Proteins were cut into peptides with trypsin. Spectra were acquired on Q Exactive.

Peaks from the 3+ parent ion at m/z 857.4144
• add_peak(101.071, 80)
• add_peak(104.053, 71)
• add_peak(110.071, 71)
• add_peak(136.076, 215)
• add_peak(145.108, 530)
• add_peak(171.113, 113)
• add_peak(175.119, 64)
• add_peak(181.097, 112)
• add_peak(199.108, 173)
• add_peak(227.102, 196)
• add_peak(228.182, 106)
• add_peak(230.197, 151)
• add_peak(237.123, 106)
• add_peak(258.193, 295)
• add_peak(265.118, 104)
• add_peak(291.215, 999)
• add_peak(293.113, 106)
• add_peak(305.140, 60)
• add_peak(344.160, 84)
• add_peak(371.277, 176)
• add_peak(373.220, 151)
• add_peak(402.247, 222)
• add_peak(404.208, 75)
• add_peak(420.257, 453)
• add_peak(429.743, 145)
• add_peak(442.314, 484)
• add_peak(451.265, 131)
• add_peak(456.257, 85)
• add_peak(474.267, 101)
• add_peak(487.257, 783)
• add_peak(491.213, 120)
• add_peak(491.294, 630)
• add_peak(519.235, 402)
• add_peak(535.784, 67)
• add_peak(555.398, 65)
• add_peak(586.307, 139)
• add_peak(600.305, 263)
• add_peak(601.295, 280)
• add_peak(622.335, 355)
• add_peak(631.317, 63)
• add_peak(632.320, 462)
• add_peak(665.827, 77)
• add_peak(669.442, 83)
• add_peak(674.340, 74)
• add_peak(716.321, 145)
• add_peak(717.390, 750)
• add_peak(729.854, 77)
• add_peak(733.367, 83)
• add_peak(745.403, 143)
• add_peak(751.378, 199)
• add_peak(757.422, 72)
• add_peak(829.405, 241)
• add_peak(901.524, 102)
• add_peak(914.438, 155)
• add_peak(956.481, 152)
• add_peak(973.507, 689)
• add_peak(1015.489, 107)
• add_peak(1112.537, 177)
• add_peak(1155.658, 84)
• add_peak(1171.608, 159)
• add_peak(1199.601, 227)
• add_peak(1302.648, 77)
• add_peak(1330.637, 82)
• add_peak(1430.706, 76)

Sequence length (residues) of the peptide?
Its length is 19 residues.

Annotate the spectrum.
| m/z | ion |
|---|---|
| 291.22 | y1 |
| 420.26 | y2 |
| 491.29 | y3 |
| 622.34 | y4 |
| 751.38 | y5 |
| 914.44 | y6 |
| 1015.49 | y7 |
| 1112.54 | y8 |
| 258.19 | b1 |
| 373.22 | b2 |
| 474.27 | b3 |
| 429.74 | b6++ |
| 973.51 | b7 |
| 487.26 | b7++ |
| 535.78 | b8++ |
| 1199.60 | b9 |
| 600.31 | b9++ |
| 1330.64 | b10 |
| 665.83 | b10++ |
| 729.85 | b11++ |
| 402.25 | y2-H2O |
| 733.37 | y5-H2O |
| 456.26 | b3-H2O |
| 956.48 | b7-NH3 |
| 230.20 | a1 |
| 1171.61 | a9 |
| 1302.65 | a10 |
| 171.11 | internal PT-CO |
| 181.10 | internal PT-H2O |
| 199.11 | internal PT |
| 227.10 | internal PE |
| 237.12 | internal TY-CO |
| 265.12 | internal TY |
| 293.11 | internal YE |
| 491.21 | internal PTYE |
| 101.07 | immonium Q |
| 104.05 | immonium M |
| 136.08 | immonium Y |
| 145.11 | cleaved tag |

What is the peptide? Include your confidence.
* [iTRAQ4plex]-LDTLRDDPEMQPTYEMAEK[iTRAQ4plex] (confidence 0.99)